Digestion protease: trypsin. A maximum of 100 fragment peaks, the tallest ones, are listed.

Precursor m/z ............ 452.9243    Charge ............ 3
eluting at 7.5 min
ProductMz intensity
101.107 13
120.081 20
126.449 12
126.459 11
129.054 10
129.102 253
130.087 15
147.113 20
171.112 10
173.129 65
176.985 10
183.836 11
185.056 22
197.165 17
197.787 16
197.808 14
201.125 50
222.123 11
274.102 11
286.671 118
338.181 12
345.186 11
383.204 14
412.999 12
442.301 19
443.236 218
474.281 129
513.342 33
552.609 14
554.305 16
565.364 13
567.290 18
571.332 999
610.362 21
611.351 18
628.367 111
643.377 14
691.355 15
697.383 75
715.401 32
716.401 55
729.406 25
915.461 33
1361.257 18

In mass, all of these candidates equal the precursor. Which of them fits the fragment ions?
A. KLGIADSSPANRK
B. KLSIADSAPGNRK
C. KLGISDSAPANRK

It is B, KLSIADSAPGNRK. Counting the matched b and y ions gives 1 for A, 9 for B and 1 for C.

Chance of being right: 99%
Fragment ions: a_1 (101.107), y_1-18 (129.102), y_1-17 (130.087), y_1 (147.113), int LS-28 (173.129), int LS (201.125), int ADS (274.102), b_4 (442.301), y_4 (474.281), b_5 (513.342), y_5-17 (554.305), y_5 (571.332), b_6-18 (610.362), b_6-17 (611.351), b_6 (628.367), b_7-18 (697.383), b_7 (715.401), y_7 (729.406), y_9 (915.461)